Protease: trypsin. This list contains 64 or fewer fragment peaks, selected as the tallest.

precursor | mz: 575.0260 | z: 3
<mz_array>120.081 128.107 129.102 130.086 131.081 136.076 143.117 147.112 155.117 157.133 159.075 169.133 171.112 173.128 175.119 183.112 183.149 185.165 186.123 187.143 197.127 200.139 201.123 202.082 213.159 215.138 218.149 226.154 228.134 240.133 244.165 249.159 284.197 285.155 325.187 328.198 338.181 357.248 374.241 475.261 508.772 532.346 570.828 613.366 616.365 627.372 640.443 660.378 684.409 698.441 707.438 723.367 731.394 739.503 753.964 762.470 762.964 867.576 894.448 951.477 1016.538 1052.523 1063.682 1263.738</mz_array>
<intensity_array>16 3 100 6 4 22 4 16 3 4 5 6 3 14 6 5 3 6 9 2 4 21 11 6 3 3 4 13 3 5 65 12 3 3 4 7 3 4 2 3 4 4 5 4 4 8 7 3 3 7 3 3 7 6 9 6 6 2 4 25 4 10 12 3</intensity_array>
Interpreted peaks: immonium F (120.081), y1-H2O (129.102), y1-NH3 (130.086), y1 (147.112), b2-NH3 (183.112), b2 (200.139), y2-H2O (226.154), y2 (244.165), int(GII) (284.197), int(QVG) (285.155), int(PVQ) (325.187), b3 (328.198), y3 (357.248), b4 (475.261), y10++ (532.346), b11++ (570.828), b12++ (627.372), y6 (640.443), b6 (660.378), y13++ (698.441), y7 (739.503), y14-NH3++ (753.964), y14++ (762.470), y8 (867.576), y10 (1063.682)
Peptide: AKQFGKPVQVGIIIPK, almost certain, 99%
Mods: none | Formula: C82H139N21O19 | Calculated mass: 1722.0556 Da | Precursor error: +0.3 ppm | Backbone bonds with an ion: 12 of 15 | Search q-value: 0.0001 | Observed mass: 1722.056 Da | Order taken from the database: A1-K2, G5-K6, P7-V8